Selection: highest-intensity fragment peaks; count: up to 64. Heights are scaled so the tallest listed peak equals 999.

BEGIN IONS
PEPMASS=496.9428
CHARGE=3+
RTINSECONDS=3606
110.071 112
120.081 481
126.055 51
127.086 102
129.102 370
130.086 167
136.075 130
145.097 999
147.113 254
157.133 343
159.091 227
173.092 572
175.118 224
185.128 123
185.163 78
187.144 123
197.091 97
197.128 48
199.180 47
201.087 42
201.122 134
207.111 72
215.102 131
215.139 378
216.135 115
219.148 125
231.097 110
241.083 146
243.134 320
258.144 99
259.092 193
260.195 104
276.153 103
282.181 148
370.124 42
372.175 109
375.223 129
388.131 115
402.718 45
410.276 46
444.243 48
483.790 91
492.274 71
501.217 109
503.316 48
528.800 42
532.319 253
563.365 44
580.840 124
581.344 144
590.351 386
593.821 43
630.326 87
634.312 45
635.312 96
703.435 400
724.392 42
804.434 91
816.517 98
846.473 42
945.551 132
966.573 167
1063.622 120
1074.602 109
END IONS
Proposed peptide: TALEEEIISKVEK
Confidence in the match: very high
Also possible: n/a
PTMs: none
Elemental formula: C65H113N15O24
Explained intensity: 43%
Neutral mass: 1487.807 Da
Residues the ladder does not order: T1-A2, L3-E4
Ions assigned: y1-H2O (129.10), y1-NH3 (130.09), a2 (145.10), y1 (147.11), b2 (173.09), y2-H2O (258.14), y2 (276.15), internal EEE-H2O (370.12), internal LEE (372.18), y3 (375.22), internal EEE (388.13), internal SKVE (444.24), internal LEEE (501.22), y4 (503.32), y9-H2O^2+ (528.80), y5 (590.35), y6 (703.44), y7 (816.52), y8 (945.55), y9 (1074.60)

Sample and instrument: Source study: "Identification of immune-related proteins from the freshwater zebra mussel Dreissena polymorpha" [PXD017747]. Sample from Dreissena polymorpha. Proteins were digested with trypsin. Run on Q Exactive HF.